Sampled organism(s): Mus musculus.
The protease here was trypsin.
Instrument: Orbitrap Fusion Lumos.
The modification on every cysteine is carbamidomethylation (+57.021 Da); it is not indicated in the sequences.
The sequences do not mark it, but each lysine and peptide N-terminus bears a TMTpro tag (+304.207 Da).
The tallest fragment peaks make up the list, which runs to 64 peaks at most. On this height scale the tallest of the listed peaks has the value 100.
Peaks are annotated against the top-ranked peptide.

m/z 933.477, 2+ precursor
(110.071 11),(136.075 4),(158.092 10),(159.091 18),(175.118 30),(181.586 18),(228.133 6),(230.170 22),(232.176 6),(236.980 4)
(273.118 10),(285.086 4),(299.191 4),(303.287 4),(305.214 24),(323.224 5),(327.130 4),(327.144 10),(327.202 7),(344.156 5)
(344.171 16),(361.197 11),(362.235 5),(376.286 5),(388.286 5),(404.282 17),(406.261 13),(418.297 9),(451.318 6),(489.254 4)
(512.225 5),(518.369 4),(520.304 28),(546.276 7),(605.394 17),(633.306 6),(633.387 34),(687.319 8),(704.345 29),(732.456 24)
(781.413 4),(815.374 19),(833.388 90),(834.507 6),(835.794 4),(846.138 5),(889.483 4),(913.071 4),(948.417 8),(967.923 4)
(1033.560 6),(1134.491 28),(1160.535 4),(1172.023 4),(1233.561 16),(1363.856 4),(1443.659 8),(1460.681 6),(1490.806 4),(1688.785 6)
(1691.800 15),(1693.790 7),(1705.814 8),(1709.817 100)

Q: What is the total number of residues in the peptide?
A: Its length is 13 residues.

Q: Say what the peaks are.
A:
y1 +R: 175.12
y2 +W: 361.20
y3 +Q: 489.25
y4 +G: 546.28
y5 +S: 633.31
y6 +A: 704.35
y7 +E: 833.39
y8 +D: 948.42
y9 +W: 1134.49
y10 +V: 1233.56
y12 +NL: 1460.68
b1 +T: 406.26
b2 +N: 520.30
b3 +L: 633.39
b4 +V: 732.46
b6 +WD: 1033.56
y1-NH3: 158.09
y2-NH3: 344.17
y6-NH3: 687.32
y7-H2O: 815.37
y12-NH3: 1443.66
a3: 605.39
internal NL: 228.13
internal SGQ: 273.12
internal NLV: 327.20
internal ASGQ: 344.16
immonium W: 159.09
whole tag: 305.21

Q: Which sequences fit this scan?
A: TNLVWDEASGQWR
Posterior probability: 99%

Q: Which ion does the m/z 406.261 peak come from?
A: Identity of m/z 406.261: b1 - the first residue (T), charge 1+.

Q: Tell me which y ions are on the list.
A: y1, y2, y3, y4, y5, y6, y7, y8, y9, y10 and y12.

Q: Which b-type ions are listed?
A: b1, b2, b3, b4 and b6.